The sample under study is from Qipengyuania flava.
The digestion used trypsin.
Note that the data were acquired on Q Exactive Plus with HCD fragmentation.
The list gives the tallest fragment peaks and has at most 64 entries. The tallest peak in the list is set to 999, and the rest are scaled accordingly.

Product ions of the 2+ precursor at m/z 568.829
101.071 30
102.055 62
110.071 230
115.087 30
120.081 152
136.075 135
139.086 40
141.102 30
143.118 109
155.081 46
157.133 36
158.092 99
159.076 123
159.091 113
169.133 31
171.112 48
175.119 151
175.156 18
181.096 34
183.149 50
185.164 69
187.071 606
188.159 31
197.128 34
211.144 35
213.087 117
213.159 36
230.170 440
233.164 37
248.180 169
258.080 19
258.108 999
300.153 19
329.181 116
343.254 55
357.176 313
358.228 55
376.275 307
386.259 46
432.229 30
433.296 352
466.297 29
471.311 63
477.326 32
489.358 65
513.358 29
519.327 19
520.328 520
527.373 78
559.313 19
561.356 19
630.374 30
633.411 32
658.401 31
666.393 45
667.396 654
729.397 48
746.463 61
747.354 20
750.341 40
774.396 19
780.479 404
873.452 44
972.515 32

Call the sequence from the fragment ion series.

The precursor, m/z 568.829 with charge state 2+, has neutral mass 1135.643 Da.

We read the y series from the C-terminus, starting from water plus a proton (19.018):
y1 376.275: +357.257 = K(+229.16)
y2 433.296: +57.021 = G
y3 520.328: +87.032 = S
y4 667.396: +147.068 = F
y5 780.479: +113.083 = L/I
Difference between MH+ and the last y ion: 356.17 = a gap (residues unknown)

b ladder from the N-terminus, baseline proton = 1.007:
b ion 187.071: +186.064 = a gap that fits W, or A + D, or E + G (order open)
b ion 258.108: +71.037 = A
b ion 357.176: +99.068 = V

Partial sequence: (186.064 Da)AVLFSGK(tmt). L stands for leucine or isoleucine, which have the same mass.

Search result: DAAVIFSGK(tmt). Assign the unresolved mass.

- DA: calculated 186.064, observed 186.064
Peptide mass: 1135.644 Da (calculated).

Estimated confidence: 99%
Peaks accounted for: 258.11: b(3) | 667.40: y(4) | 187.07: b(2) | 520.33: y(3) | 230.17: cleaved tag | 780.48: y(5) | 433.30: y(2) | 357.18: b(4) | 376.28: y(1) | 120.08: immonium F | 159.08: a(2) | 329.18: a(4) | 143.12: AV-CO internal | 185.16: VI-CO internal | 171.11: AV internal | 213.16: VI internal